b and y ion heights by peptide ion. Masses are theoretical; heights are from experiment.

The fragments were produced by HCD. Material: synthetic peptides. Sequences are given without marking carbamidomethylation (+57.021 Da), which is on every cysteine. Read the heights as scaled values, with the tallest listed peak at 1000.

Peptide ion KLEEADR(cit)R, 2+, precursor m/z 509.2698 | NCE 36
mass:175.119, int:1000, ann:y1
mass:242.186, int:229, ann:b2
mass:332.204, int:857, ann:y2
mass:371.229, int:57, ann:b3
mass:447.231, int:29, ann:y3
mass:500.271, int:29, ann:b4
mass:518.268, int:143, ann:y4
mass:647.311, int:200, ann:y5
mass:686.336, int:229, ann:b6
mass:776.353, int:543, ann:y6
mass:889.437, int:343, ann:y7

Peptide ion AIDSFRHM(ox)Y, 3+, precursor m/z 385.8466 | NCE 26
mass:182.081, int:98, ann:y1
mass:185.128, int:141, ann:b2
mass:329.117, int:152, ann:y2
mass:385.176, int:65, ann:y5²⁺
mass:428.692, int:304, ann:y6²⁺
mass:466.175, int:65, ann:y3
mass:486.206, int:1000, ann:y7²⁺
mass:542.748, int:239, ann:y8²⁺
mass:622.277, int:87, ann:y4
mass:769.345, int:120, ann:y5
mass:856.377, int:141, ann:y6
mass:971.404, int:174, ann:y7

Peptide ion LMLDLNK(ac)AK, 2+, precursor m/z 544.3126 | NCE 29
mass:147.113, int:30, ann:y1
mass:245.132, int:410, ann:b2
mass:358.216, int:30, ann:b3
mass:388.255, int:40, ann:y3
mass:422.250, int:60, ann:y7²⁺
mass:473.243, int:30, ann:b4
mass:487.771, int:40, ann:y8²⁺
mass:502.298, int:110, ann:y4
mass:615.382, int:190, ann:y5
mass:730.409, int:450, ann:y6
mass:843.493, int:1000, ann:y7
mass:974.534, int:160, ann:y8